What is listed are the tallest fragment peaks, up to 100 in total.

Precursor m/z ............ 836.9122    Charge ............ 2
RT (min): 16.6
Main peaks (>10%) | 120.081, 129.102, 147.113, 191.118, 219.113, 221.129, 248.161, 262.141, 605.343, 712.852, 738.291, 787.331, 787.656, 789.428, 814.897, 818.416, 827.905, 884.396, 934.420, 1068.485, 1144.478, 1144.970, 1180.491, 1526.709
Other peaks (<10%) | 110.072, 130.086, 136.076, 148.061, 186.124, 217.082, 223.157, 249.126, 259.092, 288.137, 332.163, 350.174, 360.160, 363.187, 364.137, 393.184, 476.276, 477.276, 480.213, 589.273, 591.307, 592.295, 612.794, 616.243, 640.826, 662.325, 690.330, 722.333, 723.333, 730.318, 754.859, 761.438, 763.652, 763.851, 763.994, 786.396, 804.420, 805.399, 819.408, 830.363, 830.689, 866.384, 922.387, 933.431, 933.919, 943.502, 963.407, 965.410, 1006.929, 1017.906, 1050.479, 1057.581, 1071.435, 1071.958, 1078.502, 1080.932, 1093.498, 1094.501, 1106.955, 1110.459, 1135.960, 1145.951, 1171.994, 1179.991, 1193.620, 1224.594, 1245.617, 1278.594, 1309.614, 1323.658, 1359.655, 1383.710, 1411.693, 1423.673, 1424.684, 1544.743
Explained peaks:
120.081 → imm. F
129.102 → y1-H2O
789.428 → b7
605.343 → b5
827.905 → parent-H2O++
884.396 → y8
1068.485 → y10
712.852 → y13++
1526.709 → b14
221.129 → a2
787.331 → y7
147.113 → y1
262.141 → y2
249.126 → b2
1411.693 → b13
1424.684 → y13
943.502 → b9
1193.620 → b11
1224.594 → y11
480.213 → y4
589.273 → internal PSPGPH[Oxidation]
130.086 → y1-NH3
612.794 → y11++
866.384 → y8-H2O
662.325 → y12++
730.318 → y6
350.174 → b3
786.396 → y14++
332.163 → b3-H2O
1323.658 → y12
110.072 → imm. H
616.243 → y5-NH3
1050.479 → y10-H2O
761.438 → a7
393.184 → y3
640.826 → b12++
754.859 → b14-H2O++
763.851 → b14++
Suggested sequence: TFTVRPSPGPH[Oxidation]SMDK
Certainty: 45%
Lower-ranked matches: TFTVRPSPGPHSM[Oxidation]DK (prob. 35%); TFTVRPSPGP[Oxidation]HSMDK (prob. 15%)
Source protein: Small ribosomal subunit protein eS4 (rps4e, P62428)
Position in protein: 27-41
Organism: Methanococcus maripaludis
Measured neutral mass: 1671.810 Da

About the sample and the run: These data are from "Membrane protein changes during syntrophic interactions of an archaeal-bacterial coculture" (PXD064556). Organisms in this study: Nitratidesulfovibrio vulgaris str. Hildenborough and Methanococcus maripaludis S2. The sample: treatment: monoculture; material: whole cells; medium: CCMA medium, anaerobic, 37 °C; time: stationary phase. The enzyme used for digestion was trypsin. Acquired on Orbitrap Exploris 480 with HCD.